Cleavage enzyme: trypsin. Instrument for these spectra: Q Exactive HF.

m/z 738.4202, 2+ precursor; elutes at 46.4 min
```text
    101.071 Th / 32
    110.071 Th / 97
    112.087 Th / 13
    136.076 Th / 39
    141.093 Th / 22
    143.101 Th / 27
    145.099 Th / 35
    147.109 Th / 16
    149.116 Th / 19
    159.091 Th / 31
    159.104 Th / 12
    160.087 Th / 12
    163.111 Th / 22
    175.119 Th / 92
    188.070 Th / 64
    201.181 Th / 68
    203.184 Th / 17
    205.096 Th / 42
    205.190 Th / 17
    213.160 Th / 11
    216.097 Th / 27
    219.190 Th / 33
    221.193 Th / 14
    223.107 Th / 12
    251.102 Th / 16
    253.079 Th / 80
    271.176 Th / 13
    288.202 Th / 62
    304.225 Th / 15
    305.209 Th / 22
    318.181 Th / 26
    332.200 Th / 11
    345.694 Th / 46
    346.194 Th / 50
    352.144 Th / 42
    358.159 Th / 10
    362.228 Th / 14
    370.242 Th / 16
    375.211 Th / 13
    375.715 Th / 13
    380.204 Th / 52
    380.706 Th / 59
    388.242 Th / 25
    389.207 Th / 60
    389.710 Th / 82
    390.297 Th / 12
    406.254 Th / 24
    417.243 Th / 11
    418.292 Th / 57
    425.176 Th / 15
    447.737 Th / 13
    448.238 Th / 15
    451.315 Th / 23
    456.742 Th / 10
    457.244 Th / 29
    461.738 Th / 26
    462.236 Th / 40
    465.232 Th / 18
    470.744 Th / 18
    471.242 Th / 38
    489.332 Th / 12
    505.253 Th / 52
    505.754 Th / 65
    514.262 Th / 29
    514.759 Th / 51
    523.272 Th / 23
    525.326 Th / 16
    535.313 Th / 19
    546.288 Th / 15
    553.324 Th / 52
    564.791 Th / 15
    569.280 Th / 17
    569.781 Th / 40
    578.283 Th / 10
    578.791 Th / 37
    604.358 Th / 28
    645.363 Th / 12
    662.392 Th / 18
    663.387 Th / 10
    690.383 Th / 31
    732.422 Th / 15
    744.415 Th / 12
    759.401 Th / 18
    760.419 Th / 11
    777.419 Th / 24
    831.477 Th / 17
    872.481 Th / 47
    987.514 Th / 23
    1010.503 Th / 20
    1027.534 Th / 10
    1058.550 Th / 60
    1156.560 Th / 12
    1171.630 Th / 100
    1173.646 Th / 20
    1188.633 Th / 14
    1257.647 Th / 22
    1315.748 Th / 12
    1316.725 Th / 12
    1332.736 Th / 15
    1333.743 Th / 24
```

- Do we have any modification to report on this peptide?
  Yes, report an iTRAQ 8-plex tag on the N-terminus.

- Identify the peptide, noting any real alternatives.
    [+304.2054]-LADQVVEEIR [99%]

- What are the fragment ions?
  101.071 [Imm-Q], 112.087 [Imm-R-17], 175.119 [y1], 271.176 [y2-17], 288.202 [y2], 305.209 [tag ion], 358.159 [int(VEE)], 390.297 [a1], 417.243 [y3], 418.292 [b1], 471.242 [int(VEEI)], 489.332 [b2], 546.288 [y4], 604.358 [b3], 645.363 [y5], 732.422 [b4], 744.415 [y6], 831.477 [b5], 872.481 [y7], 987.514 [y8], 1058.550 [y9], 1171.630 [b8-17], 1188.633 [b8]